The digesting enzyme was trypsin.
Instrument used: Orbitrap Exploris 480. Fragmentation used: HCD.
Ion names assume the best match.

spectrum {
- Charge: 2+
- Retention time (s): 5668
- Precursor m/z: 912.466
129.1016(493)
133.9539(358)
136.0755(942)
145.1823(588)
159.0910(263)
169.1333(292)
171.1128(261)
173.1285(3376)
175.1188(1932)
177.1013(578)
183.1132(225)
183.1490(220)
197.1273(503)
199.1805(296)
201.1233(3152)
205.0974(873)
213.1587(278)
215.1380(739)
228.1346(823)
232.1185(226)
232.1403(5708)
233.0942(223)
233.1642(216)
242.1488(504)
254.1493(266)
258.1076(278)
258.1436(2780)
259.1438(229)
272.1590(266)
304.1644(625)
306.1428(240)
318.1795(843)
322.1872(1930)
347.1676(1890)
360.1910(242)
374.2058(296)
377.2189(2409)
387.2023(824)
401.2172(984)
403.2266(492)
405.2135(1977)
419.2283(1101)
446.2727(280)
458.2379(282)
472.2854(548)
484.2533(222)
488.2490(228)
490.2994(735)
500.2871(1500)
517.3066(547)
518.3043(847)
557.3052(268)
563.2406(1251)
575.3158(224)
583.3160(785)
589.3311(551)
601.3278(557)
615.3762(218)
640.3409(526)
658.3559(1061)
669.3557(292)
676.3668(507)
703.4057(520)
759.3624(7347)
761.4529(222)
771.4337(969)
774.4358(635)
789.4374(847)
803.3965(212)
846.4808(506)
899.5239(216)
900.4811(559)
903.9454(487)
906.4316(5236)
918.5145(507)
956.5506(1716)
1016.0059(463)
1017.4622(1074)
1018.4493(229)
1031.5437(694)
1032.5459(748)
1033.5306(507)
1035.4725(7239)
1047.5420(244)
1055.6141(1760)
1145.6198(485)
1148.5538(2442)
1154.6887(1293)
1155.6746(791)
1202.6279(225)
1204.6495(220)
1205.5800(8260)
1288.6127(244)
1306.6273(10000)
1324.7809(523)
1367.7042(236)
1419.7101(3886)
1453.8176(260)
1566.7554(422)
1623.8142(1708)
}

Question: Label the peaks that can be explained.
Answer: {"1306.6273": "y12", "1205.5800": "y11", "759.3624": "y7", "1035.4725": "y9", "232.1403": "y2", "906.4316": "y8", "1419.7101": "y13", "173.1285": "a2", "201.1233": "b2", "258.1436": "b3", "1148.5538": "y10", "377.2189": "a4", "405.2135": "b4", "175.1188": "y1", "347.1676": "y3", "1623.8142": "y15", "500.2871": "b5-H2O", "563.2406": "y5", "419.2283": "GFLT internal", "1017.4622": "y9-H2O", "658.3559": "b7-H2O", "771.4337": "b8-H2O", "205.0974": "GF internal", "318.1795": "GFL internal", "387.2023": "b4-H2O", "215.1380": "LT internal", "304.1644": "VGF internal", "177.1013": "GF-CO internal", "900.4811": "b9-H2O", "676.3668": "b7", "197.1273": "PV internal", "903.9454": "precursor-NH3++", "169.1333": "PV-CO internal", "254.1493": "LTG-H2O internal", "272.1590": "LTG internal", "171.1128": "GI internal", "1288.6127": "y12-H2O", "1047.5420": "b10-H2O", "1018.4493": "y9-NH3", "183.1132": "b2-H2O", "803.3965": "y15-H2O++"}

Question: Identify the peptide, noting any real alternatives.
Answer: TVGFLTGIEFPVSEN[+0.9840]GR
Estimated confidence: confident, 99%

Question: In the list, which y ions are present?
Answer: y1, y2, y3, y5, y7, y8, y9, y10, y11, y12, y13 and y15.

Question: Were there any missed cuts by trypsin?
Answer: No site was missed.

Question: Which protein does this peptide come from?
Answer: Outer membrane protein assembly factor BamA (bamA, A1B971), residues 511 to 527.